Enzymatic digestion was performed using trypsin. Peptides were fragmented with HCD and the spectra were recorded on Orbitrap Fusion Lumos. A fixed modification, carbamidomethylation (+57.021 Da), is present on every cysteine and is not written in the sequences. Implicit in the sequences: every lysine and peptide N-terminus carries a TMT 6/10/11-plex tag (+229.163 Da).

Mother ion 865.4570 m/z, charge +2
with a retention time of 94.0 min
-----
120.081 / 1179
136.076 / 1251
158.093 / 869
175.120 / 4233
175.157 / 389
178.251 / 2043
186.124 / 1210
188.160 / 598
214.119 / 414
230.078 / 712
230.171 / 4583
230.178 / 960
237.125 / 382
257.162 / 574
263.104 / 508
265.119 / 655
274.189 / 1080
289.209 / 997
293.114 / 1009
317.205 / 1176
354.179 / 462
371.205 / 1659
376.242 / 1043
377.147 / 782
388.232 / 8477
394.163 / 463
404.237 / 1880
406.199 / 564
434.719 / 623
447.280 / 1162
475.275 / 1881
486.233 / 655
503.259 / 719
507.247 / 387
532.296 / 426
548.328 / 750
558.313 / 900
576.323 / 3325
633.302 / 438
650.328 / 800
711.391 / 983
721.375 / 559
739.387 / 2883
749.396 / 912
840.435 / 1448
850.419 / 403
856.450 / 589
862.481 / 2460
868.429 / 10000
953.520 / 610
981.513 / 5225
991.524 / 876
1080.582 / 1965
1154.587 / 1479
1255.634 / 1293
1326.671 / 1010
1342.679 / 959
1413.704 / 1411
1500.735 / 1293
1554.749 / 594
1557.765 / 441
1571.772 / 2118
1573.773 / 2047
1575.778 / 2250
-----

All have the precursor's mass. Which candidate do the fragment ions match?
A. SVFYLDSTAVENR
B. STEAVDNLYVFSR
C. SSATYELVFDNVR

C

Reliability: 99%
Peak identities: 120.081 is Imm-F; 136.076 is Imm-Y; 158.093 is y1-NH3; 175.120 is y1; 186.124 is internal NV-CO; 214.119 is internal NV; 230.078 is internal DN; 230.171 is cleaved tag; 237.125 is internal TY-CO; 257.162 is y2-NH3; 263.104 is internal FD; 265.119 is internal TY; 274.189 is y2; 289.209 is a1; 293.114 is internal YE; 317.205 is b1; 371.205 is y3-NH3; 376.242 is a2; 377.147 is internal FDN; 388.232 is y3; 394.163 is internal TYE; 404.237 is b2; 406.199 is internal YEL; 447.280 is a3; 475.275 is b3; 486.233 is y4-NH3; 503.259 is y4; 507.247 is internal TYEL; 548.328 is a4; 558.313 is b4-H2O; 576.323 is b4; 633.302 is y5-NH3; 650.328 is y5; 711.391 is a5; 721.375 is b5-H2O; 739.387 is b5; 749.396 is y6; 840.435 is a6; 850.419 is b6-H2O; 856.450 is precursor-H2O++; 862.481 is y7; 868.429 is b6; 953.520 is a7; 981.513 is b7; 991.524 is y8; 1080.582 is b8; 1154.587 is y9; 1255.634 is y10; 1326.671 is y11; 1342.679 is b10; 1413.704 is y12